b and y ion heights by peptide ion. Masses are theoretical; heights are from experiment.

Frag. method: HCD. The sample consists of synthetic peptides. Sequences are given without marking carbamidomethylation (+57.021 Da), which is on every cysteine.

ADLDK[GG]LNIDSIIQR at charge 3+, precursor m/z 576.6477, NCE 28
731.405 → 1000 [y6]
616.378 → 620 [y5]
416.262 → 560 [y3]
884.447 → 330 [b7]
771.436 → 220 [y12++]
187.071 → 200 [b2]
529.346 → 200 [y4]
844.489 → 200 [y7]
714.894 → 180 [y11++]
958.532 → 170 [y8]
770.404 → 160 [b6]
303.178 → 150 [y2]
713.383 → 90 [b12++]
657.380 → 80 [y10++]
1071.616 → 80 [y9]
175.119 → 70 [y1]
415.182 → 60 [b4]
442.727 → 60 [b7++]
300.155 → 50 [b3]
828.949 → 40 [y13++]
997.531 → 40 [b8]
499.269 → 30 [b8++]
556.783 → 30 [b9++]
600.299 → 30 [b10++]
1199.590 → 30 [b10]
208.634 → 20 [y3++]
265.176 → 20 [y4++]
308.692 → 20 [y5++]
422.748 → 20 [y7++]
1112.558 → 20 [b9]
385.706 → 10 [b6++]
1312.674 → 10 [b11]

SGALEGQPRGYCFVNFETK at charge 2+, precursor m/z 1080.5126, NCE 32
248.160 → 1000 [y2]
638.314 → 483 [y5]
216.098 → 448 [b3]
524.271 → 379 [y4]
1522.711 → 345 [b14]
377.203 → 276 [y3]
147.113 → 241 [y1]
851.904 → 241 [y14++]
1636.754 → 241 [b15]
1517.721 → 207 [y12]
329.182 → 172 [b4]
1423.642 → 172 [b13]
1912.865 → 172 [b17]
458.225 → 138 [b5]
643.305 → 138 [b7]
892.415 → 138 [b16++]
896.458 → 138 [b9]
1116.543 → 138 [b11]
1276.574 → 138 [b12]
712.325 → 103 [b13++]
638.791 → 69 [b12++]
737.383 → 69 [y6]
761.859 → 69 [b14++]
818.880 → 69 [b15++]
916.425 → 69 [y15++]
972.967 → 69 [y16++]
1264.567 → 69 [y10]
1702.801 → 69 [y14]
1783.822 → 69 [b16]
145.061 → 34 [b2]
515.246 → 34 [b6]
884.451 → 34 [y7]
956.936 → 34 [b17++]
1007.460 → 34 [b18++]
1008.486 → 34 [y17++]
1044.482 → 34 [y8]

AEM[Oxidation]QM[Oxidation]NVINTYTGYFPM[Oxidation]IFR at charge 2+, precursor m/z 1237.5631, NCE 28
679.360 → 1000 [y5]
836.328 → 550 [b7]
826.428 → 530 [y6]
1525.714 → 350 [y12]
1046.513 → 340 [y8]
1147.560 → 340 [y9]
949.412 → 300 [b8]
1310.624 → 290 [y10]
1638.798 → 240 [y13]
1411.672 → 200 [y11]
322.187 → 150 [y2]
623.216 → 140 [b5]
737.259 → 140 [b6]
175.119 → 110 [y1]
989.491 → 90 [y7]
1164.502 → 90 [b10]
1063.455 → 80 [b9]
476.181 → 70 [b4]
435.271 → 60 [y3]
348.122 → 50 [b3]
1327.566 → 40 [b11]
582.307 → 30 [y4]
1137.523 → 30 [y18++]
1648.698 → 30 [b14]
1737.867 → 30 [y14]
1851.910 → 30 [y15]
1064.005 → 20 [y17++]
1428.613 → 20 [b12]

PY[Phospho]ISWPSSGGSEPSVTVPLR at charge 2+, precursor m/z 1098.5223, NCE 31
1469.759 → 1000 [y15]
341.090 → 450 [b2]
454.174 → 390 [b3]
541.206 → 370 [b4]
385.256 → 270 [y3]
868.525 → 270 [y8]
727.285 → 130 [b5]
1198.643 → 120 [y12]
175.119 → 80 [y1]
1372.707 → 80 [y14]
1141.621 → 50 [y11]
1285.675 → 50 [y13]
585.372 → 40 [y5]
828.423 → 40 [y16++]
1655.839 → 40 [y16]
1742.871 → 40 [y17]
484.324 → 30 [y4]
1084.600 → 30 [y10]

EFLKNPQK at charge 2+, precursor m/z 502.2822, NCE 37
372.224 → 1000 [y3]
614.362 → 610 [y5]
727.446 → 480 [y6]
486.267 → 460 [y4]
147.113 → 370 [y1]
277.118 → 350 [b2]
437.761 → 200 [y7++]
632.340 → 150 [b5]
364.227 → 120 [y6++]